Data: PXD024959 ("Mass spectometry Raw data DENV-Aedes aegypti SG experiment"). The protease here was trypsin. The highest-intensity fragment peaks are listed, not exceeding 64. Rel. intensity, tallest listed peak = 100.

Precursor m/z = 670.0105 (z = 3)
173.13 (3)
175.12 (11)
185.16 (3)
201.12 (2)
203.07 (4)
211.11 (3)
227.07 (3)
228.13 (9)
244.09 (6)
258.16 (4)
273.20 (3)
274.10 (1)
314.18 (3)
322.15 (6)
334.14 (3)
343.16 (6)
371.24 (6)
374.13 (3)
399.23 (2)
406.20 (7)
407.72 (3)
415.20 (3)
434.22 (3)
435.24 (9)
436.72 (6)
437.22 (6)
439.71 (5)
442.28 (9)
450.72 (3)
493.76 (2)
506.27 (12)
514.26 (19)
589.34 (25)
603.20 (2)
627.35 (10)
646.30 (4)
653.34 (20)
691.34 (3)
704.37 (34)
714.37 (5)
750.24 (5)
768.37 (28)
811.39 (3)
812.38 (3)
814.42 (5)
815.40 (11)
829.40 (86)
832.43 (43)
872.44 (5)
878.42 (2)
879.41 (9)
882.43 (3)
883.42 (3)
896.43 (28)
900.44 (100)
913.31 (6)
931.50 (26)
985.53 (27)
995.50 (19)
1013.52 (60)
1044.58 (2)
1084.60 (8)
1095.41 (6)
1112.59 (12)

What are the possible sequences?
- RLEDLSDAIVQDFALM(ox)R, probability 0.99

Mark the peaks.
b8	900.44
b7	829.40
b9	1013.52
y7-CH4SO	832.43
y6-CH4SO	704.37
y7	896.43
y6	768.37
a9	985.53
y8-CH4SO	931.50
y5-CH4SO	589.34
y5	653.34
b4	514.26
y8	995.50
y4	506.27
b10	1112.59
y1	175.12
b5	627.35
VQ internal	228.13
y4-CH4SO	442.28
y3	435.24
y7-NH3	879.41
a10	1084.60
b7-H2O²⁺	406.20
a3	371.24
QD internal	244.09
y2	322.15
VQD internal	343.16
y7-H2O²⁺	439.71
a8	872.44
y2-CH4SO	258.16
SD internal	203.07
b7²⁺	415.20
b8-NH3	883.42
DFA internal	334.14
b7-NH3	812.38
y12²⁺	691.34
b8²⁺	450.72
LS-CO internal	173.13
b8-H2O	882.43
b5²⁺	314.18
b7-H2O	811.39
y9-CH4SO	1044.58
b3	399.23
y7-H2O	878.42
LS internal	201.12
SDA internal	274.10